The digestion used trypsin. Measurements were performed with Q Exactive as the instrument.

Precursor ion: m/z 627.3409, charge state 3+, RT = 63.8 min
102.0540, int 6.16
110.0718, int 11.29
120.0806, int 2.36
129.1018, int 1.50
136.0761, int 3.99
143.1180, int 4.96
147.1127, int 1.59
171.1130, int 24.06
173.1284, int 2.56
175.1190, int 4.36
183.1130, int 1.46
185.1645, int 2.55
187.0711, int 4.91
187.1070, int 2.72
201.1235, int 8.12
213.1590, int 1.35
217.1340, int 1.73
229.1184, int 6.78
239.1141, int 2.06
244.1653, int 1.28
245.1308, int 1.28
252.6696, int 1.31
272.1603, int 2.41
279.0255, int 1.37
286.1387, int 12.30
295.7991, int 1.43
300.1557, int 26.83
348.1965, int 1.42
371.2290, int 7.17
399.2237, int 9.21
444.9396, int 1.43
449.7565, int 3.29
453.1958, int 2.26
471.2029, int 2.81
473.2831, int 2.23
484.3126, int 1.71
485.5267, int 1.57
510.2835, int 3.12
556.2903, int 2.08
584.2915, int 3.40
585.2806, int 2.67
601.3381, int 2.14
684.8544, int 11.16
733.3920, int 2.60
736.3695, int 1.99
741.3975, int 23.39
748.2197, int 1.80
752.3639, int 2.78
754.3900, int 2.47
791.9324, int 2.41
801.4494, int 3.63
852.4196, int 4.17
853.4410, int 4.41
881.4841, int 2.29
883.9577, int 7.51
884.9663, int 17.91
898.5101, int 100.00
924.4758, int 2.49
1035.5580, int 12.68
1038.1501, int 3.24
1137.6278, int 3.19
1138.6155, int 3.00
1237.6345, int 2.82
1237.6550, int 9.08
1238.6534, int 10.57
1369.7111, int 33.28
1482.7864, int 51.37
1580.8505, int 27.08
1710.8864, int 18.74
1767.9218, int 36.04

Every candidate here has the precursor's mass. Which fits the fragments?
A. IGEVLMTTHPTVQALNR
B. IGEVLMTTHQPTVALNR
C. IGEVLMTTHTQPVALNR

(A)

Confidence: 99%
Matched peaks: 102.0540 is imm(E), 110.0718 is imm(H), 143.1180 is a(2), 171.1130 is b(2), 173.1284 is internal TV-CO, 175.1190 is y(1), 183.1130 is internal TV-H2O, 185.1645 is internal VL-CO, 187.0711 is internal GE, 201.1235 is internal TV, 213.1590 is internal VL, 217.1340 is internal LM-CO, 229.1184 is internal EV, 239.1141 is internal TH, 245.1308 is internal LM, 272.1603 is a(3), 286.1387 is internal GEV, 300.1557 is b(3), 371.2290 is a(4), 399.2237 is b(4), 449.7565 is y(8)++, 471.2029 is internal MTTH, 473.2831 is y(4), 601.3381 is y(5), 684.8544 is y(12)++, 741.3975 is y(13)++, 801.4494 is y(7), 853.4410 is b(16)++, 881.4841 is y(8)-NH3, 883.9577 is y(16)++, 898.5101 is y(8), 1035.5580 is y(9), 1237.6550 is y(11), 1238.6534 is y(11) isotope, 1580.8505 is y(14)